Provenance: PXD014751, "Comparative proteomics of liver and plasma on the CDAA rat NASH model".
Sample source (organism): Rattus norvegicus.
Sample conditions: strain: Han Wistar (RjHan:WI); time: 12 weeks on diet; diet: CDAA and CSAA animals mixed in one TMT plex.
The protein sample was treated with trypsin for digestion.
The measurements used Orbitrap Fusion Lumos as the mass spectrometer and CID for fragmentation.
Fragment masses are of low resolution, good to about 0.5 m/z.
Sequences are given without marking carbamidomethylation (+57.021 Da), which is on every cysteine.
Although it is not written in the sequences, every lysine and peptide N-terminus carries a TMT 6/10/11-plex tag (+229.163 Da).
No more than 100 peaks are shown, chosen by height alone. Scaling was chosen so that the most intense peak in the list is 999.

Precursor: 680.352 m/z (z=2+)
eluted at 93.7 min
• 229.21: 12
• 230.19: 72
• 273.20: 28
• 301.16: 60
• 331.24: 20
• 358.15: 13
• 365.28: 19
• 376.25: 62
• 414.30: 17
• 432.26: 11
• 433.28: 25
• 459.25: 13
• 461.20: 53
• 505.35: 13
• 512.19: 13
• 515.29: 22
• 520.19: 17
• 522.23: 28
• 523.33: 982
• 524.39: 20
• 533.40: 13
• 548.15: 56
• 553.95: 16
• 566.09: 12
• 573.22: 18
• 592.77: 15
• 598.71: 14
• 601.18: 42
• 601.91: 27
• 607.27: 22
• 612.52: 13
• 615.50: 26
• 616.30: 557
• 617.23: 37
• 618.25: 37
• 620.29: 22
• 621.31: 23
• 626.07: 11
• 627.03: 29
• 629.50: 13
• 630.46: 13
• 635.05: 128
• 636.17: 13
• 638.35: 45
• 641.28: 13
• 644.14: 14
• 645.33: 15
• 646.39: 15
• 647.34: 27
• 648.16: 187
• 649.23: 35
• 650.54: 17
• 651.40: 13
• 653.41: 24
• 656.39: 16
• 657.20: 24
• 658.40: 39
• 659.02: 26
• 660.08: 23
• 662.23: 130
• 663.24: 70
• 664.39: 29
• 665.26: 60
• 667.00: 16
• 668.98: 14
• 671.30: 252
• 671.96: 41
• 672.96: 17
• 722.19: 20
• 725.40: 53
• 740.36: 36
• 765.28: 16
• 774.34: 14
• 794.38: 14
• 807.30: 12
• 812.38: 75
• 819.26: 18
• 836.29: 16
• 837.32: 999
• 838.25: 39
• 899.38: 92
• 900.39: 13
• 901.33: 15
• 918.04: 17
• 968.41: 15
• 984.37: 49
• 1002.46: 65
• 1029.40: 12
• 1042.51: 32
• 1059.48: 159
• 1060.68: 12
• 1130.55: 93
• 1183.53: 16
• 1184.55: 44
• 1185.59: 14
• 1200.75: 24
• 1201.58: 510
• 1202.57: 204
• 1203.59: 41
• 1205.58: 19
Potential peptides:
* ACSSSDFK (0.99)
Matched intensity: 48% | Precursor neutral mass: 1358.689 Da | Order taken from the database: none
Peak annotations: y1 376.25, y2 523.33, y3 638.35, y4 725.40, y5 812.38, y6 899.38, y7 1059.48, b1 301.16, b2 461.20, b3 548.15, b5 722.19, b6 837.32, b7 984.37, y3-H2O 620.29, y3-NH3 621.31, y7-NH3 1042.51, a1 273.20, a2 433.28, a4 607.27, p-H2O^2 671.30, y2+i 524.39, b6+i 838.25, y6+i 900.39